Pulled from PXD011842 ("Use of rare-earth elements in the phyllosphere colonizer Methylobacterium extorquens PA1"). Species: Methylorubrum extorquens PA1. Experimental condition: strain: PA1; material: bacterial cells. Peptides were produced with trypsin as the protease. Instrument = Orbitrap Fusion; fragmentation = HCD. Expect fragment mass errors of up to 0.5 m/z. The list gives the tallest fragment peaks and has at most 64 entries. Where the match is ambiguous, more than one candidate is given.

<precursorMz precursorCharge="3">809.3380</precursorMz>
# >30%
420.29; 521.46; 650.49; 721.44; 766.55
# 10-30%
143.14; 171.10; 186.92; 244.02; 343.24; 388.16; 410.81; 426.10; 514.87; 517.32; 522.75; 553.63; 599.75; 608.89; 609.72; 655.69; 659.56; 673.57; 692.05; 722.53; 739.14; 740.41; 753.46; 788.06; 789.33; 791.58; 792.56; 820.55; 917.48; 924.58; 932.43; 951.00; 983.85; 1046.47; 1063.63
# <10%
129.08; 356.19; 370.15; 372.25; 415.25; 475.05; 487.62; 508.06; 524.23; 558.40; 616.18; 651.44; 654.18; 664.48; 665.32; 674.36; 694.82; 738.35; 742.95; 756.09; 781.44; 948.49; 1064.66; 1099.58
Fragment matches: y4 = 420.29, y5 = 521.46, y6 = 650.49, y7 = 721.44, y8 = 820.55, y8²⁺ = 410.81, y11 = 1063.63, b4 = 372.25, b7 = 659.56, b9 = 917.48, b10 = 1046.47, b12-H2O²⁺ = 608.89, b13-H2O²⁺ = 673.57, a5 = 415.25, y6 isotope = 651.44, y7 isotope = 722.53, y11 isotope = 1064.66
Top hit: ANGEASEEEESTEGGEVAETSGTR
Match probability: 99%
Modifications: none
Monoisotopic mass: 2425.0001 Da
Mass error: -3.3 ppm
Matched intensity: 42%
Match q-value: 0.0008
From protein: RNA polymerase sigma factor RpoD (rpoD, A0A2N9AYB8)
Organism: Methylorubrum extorquens
Measured neutral mass: 2424.992 Da